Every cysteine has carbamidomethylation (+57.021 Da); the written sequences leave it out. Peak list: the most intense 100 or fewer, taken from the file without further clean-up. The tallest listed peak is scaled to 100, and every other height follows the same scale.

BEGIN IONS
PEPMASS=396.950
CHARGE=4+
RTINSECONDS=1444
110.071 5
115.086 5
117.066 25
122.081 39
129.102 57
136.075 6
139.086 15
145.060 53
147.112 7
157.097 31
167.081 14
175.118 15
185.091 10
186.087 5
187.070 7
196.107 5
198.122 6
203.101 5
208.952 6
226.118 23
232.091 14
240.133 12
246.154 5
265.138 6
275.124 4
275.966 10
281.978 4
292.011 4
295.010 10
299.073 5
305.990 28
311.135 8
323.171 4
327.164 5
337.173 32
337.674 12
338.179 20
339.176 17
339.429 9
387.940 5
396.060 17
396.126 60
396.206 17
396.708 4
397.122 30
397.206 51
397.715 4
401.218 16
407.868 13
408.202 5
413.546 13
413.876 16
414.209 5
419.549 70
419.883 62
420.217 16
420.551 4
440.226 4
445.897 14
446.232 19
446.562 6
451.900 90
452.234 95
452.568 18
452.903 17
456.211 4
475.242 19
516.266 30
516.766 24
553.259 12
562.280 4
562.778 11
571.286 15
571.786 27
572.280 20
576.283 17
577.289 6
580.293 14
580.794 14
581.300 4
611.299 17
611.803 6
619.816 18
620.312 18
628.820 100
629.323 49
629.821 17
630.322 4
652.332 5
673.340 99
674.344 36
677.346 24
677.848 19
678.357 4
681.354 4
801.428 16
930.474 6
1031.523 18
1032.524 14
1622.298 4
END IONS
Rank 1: SGSPPQTEKPTHYR
Posterior probability: 99%
Mods: none; Monoisotopic mass: 1583.7692 Da; Matched intensity: 68%; Neutral mass: 1583.771 Da
Explained peaks: immonium H at 110.071; a2 at 117.066; immonium Y at 136.075; b2 at 145.060; int SP-CO at 157.097; int SP-H2O at 167.081; y1 at 175.118; int SP at 185.091; int PQ-CO at 198.122; int PQ at 226.118; b3 at 232.091; b4-H2O at 311.135; int PPQ at 323.171; int PQT at 327.164; y5(2+) at 337.173; y5(2+) iso1 at 337.674; y11(4+) at 339.176; y11(4+) iso1 at 339.429; y6(2+) at 401.218; y10(3+) at 419.549; y10(3+) iso1 at 419.883; y10(3+) iso2 at 420.217; y10(3+) iso3 at 420.551; y11(3+) at 451.900; y11(3+) iso1 at 452.234; y11(3+) iso2 at 452.568; y11(3+) iso3 at 452.903; y3 at 475.242; y8(2+) at 516.266; y8(2+) iso1 at 516.766; int PPQTE at 553.259; y9-H2O(2+) at 571.286; y9-NH3(2+) at 571.786; y4 at 576.283; y4 iso1 at 577.289; y9(2+) at 580.293; y9(2+) iso1 at 580.794; y9(2+) iso2 at 581.300; y10-H2O(2+) at 619.816; y10-H2O(2+) iso1 at 620.312; y10(2+) at 628.820; y10(2+) iso1 at 629.323; y10(2+) iso2 at 629.821; y10(2+) iso3 at 630.322; y5 at 673.340; y5 iso1 at 674.344; y11(2+) at 677.346; y11(2+) iso1 at 677.848; int PPQTEK at 681.354; y6 at 801.428; y7 at 930.474; y8 at 1031.523; y8 iso1 at 1032.524

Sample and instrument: Derived from Homo sapiens. The fragments were produced by HCD.